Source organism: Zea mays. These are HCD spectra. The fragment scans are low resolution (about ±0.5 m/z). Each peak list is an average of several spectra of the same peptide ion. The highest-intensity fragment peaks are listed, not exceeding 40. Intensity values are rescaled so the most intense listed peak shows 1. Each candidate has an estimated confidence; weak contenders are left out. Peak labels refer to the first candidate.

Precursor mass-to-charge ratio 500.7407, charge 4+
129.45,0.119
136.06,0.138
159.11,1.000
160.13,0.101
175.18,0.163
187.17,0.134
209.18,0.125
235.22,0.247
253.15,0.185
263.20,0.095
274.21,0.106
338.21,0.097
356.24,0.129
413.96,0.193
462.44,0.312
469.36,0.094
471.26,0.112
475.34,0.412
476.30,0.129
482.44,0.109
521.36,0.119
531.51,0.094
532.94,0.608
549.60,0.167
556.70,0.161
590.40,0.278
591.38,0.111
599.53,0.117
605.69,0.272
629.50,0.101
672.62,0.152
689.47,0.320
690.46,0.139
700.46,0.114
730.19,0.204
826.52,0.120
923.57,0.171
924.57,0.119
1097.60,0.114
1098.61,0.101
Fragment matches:
y1+ 175.18
y2+ 338.21
y3+ 475.34
y4+ 590.40
y5+ 689.47
y6+ 826.52
y6++ 413.96
y7+ 923.57
y7++ 462.44
y9+ 1097.60
y9++ 549.60
y11++ 672.62
y12++ 730.19
y13+++ 532.94
y14+++ 556.70
y15+++ 605.69
b2+ 187.17
b13+++ 471.26
a2+ 159.11
Y immonium 136.06
y3+ M+1 476.30
y4+ M+1 591.38
y5+ M+1 690.46
y7+ M+1 924.57
Best match: SVFAHDFVSSPHVDHYR [secure, 99%]
PTMs: none
Calculated monoisotopic mass: 1998.9337 Da
Intensity explained: 74%
Cleavages seen: 13 of 16
Order not fixed by the main ion series: S1-V2, F7-V8